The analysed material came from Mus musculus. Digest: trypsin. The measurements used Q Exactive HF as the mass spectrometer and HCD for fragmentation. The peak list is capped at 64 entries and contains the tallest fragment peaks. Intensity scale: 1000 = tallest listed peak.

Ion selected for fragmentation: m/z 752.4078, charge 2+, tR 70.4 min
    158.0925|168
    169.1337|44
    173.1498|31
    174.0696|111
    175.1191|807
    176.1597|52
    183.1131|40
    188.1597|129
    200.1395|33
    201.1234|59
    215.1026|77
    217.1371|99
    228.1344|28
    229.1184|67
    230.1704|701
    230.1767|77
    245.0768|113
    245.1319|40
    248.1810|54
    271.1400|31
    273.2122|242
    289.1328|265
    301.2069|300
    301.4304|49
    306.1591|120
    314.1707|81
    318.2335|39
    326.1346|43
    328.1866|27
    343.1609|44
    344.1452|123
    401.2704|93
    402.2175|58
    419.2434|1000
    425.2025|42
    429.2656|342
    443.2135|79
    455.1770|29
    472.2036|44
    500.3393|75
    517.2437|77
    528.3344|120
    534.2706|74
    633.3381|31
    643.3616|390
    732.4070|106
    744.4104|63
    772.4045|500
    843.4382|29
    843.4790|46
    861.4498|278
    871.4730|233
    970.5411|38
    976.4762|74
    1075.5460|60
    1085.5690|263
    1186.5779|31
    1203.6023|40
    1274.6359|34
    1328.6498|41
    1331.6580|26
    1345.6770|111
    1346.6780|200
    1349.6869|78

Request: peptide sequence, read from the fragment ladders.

The precursor is at m/z 752.4078, its charge is 2+, and its neutral mass is 1502.801 Da.

y ladder, starting at 19.018 for water plus a proton, read from the C-terminus:
y1 175.1191: +156.1013 = R
y2 306.1591: +131.0400 = M
y3 419.2434: +113.0843 = L/I
y4 534.2706: +115.0272 = D
y5 633.3381: +99.0675 = V
y6 732.4070: +99.0689 = V
y7 861.4498: +129.0428 = E
y8 976.4762: +115.0264 = D
y9 1075.5460: +99.0698 = V
y10 1203.6023: +128.0563 = Q
Subtracting the last y ion from MH+: 300.21 = A with the terminal +229.16

For the b series, read from the N-terminus and start from a proton (1.007):
b1 301.2069: +300.1996 = A with the terminal +229.16
b2 429.2656: +128.0587 = Q
b3 528.3344: +99.0688 = V
b4 643.3616: +115.0272 = D
b5 772.4045: +129.0429 = E
b6 871.4730: +99.0685 = V
b7 970.5411: +99.0681 = V
b8 1085.5690: +115.0279 = D
Subtracting water and the last b ion from MH+: 400.23 = a gap, left open

The peptide comes out as [TMT6plex]-AQVDEVVDIMR, calculated mass 1502.797 Da. Caveat: nothing in these steps tells L from I.

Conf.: confident, 99%
Peak identities:
y3	419.2434
y1	175.1191
intact tag	230.1704
b5	772.4045
b4	643.3616
b2	429.2656
b1	301.2069
y7	861.4498
y2-NH3	289.1328
b8	1085.5690
a1	273.2122
b6	871.4730
y1-NH3	158.0925
int(VDE)	344.1452
y2	306.1591
b3	528.3344
int(DE)	245.0768
y6	732.4070
int(IM-CO)	217.1371
a2	401.2704
int(VVD)	314.1707
int(VDEV)	443.2135
y4-NH3	517.2437
int(VD)	215.1026
a3	500.3393
y4	534.2706
y8	976.4762
int(EV)	229.1184
a5	744.4104
y9	1075.5460
int(EV-CO)	201.1234
y3-NH3	402.2175
a6	843.4790
int(QVDE)	472.2036
int(QVD)	343.1609
int(VDE-H2O)	326.1346
int(IM)	245.1319
y10	1203.6023
b7	970.5411
int(QV-CO)	200.1395
y5	633.3381
y10-NH3	1186.5779
y7-H2O	843.4382
int(QV)	228.1344
int(EVV)	328.1866